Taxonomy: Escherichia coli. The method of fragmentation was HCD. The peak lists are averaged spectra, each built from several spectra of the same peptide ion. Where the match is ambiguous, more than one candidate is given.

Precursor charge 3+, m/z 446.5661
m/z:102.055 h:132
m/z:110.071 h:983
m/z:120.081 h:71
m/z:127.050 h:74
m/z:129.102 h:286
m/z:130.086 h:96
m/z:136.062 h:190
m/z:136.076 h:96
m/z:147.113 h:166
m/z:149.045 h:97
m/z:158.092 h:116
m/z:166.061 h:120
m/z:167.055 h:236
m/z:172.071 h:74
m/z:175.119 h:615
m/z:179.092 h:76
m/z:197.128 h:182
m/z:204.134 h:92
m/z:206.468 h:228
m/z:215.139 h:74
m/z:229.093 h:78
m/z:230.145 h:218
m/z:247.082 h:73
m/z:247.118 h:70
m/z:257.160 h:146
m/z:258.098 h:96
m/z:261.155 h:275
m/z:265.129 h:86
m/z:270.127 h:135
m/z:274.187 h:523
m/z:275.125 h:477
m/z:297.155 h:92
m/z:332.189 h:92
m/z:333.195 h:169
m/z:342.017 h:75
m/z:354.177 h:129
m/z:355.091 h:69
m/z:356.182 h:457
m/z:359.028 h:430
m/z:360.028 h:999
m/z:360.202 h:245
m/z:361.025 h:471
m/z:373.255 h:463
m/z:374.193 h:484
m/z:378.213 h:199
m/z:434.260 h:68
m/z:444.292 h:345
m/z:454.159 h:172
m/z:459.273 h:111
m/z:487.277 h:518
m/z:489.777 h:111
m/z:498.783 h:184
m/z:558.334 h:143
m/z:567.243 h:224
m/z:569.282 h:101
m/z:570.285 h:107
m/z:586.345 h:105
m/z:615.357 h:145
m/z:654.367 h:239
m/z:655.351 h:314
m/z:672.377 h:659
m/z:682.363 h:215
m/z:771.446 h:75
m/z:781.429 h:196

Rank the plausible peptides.
HH[Phospho]VLVGGNAVVR, probability 99%

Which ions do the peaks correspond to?
imm H = 110.071, y1-NH3 = 158.092, y1 = 175.119, int(GGN) = 229.093, y2-NH3 = 257.160, y2 = 274.187, b2 = 355.091, y3 = 373.255, y4 = 444.292, b3 = 454.159, y5 = 558.334, b4 = 567.243, y6 = 615.357, y7-NH3 = 655.351, y7 = 672.377, y8 = 771.446

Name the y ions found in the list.
y1, y2, y3, y4, y5, y6, y7 and y8.

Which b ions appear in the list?
b2, b3 and b4.

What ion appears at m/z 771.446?
The peak at m/z 771.446 is y8: the last 8 residues (VGGNAVVR), charge 1+.

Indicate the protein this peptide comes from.
Uncharacterized acetyltransferase YdcK (ydcK, P76100), residues 248 to 259.